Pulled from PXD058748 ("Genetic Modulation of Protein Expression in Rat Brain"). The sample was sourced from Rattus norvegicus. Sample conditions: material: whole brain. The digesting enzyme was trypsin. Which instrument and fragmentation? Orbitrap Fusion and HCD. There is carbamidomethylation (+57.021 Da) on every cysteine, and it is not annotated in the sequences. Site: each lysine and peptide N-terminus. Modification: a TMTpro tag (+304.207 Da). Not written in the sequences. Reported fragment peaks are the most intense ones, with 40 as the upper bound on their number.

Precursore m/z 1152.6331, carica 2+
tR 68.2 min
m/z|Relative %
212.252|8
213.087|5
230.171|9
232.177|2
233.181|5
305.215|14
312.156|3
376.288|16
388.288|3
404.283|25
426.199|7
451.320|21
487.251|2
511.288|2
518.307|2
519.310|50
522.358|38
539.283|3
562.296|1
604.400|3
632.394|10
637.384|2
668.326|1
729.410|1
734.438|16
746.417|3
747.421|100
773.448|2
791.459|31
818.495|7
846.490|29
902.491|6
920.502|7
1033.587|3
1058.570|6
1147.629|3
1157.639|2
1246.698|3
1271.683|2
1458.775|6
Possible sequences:
- VDIDVPDVNIEGPDAK	0.99
PTMs: only the fixed ones; Formula: C89[13C]14H168N20[15N]4O34; Calculated monoisotopic mass: 2303.2506 Da; Precursor mass error: +0.5 ppm; Matched intensity: 92%; Bond coverage: 14 of 15; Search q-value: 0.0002; Neutral mass: 2303.252 Da; Stretches of unproven order: P6-D7
Fragment matches:
451.320: y1 +K
522.358: y2 +A
637.384: y3 +D
734.438: y4 +P
791.459: y5 +G
920.502: y6 +E
1033.587: y7 +I
1147.629: y8 +N
1246.698: y9 +V
1458.775: y11 +PD
404.283: b1 +V
519.310: b2 +D
632.394: b3 +I
747.421: b4 +D
846.490: b5 +V
1058.570: b7 +PD
1157.639: b8 +V
1271.683: b9 +N
773.448: y5-H2O
902.491: y6-H2O
729.410: b4-H2O
376.288: a1
604.400: a3
818.495: a5
213.087: int(PD)
312.156: int(DVP)
426.199: int(PDVN)
539.283: int(PDVNI)
668.326: int(PDVNIE)
305.215: cleaved tag